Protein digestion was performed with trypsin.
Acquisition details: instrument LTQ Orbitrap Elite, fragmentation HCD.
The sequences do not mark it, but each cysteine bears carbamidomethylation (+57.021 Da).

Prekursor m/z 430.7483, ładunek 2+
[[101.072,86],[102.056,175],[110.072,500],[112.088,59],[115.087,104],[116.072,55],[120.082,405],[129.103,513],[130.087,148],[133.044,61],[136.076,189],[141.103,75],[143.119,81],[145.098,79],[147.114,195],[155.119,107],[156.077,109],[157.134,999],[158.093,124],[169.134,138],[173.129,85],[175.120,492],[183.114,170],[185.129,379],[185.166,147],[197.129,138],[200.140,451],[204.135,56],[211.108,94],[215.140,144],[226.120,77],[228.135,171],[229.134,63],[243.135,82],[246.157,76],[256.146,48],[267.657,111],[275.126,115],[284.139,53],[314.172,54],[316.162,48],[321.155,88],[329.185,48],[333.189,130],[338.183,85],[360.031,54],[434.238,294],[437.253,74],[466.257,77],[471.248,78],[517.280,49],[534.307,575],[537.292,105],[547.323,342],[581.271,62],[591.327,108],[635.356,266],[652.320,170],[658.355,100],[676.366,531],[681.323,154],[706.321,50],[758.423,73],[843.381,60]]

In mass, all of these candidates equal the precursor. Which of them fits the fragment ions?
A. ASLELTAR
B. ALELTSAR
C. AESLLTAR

B, peptide ALELTSAR. Counting the matched b and y ions gives 2 for A, 8 for B and 2 for C.

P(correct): 99%
Matched peaks: 175.120 y(1), 246.157 y(2), 333.189 y(3), 434.238 y(4), 547.323 y(5), 676.366 y(6), 185.129 b(2), 314.172 b(3), 158.093 y(1)-NH3, 316.162 y(3)-NH3, 658.355 y(6)-H2O, 157.134 a(2), 102.056 immonium E, 112.088 immonium R-NH3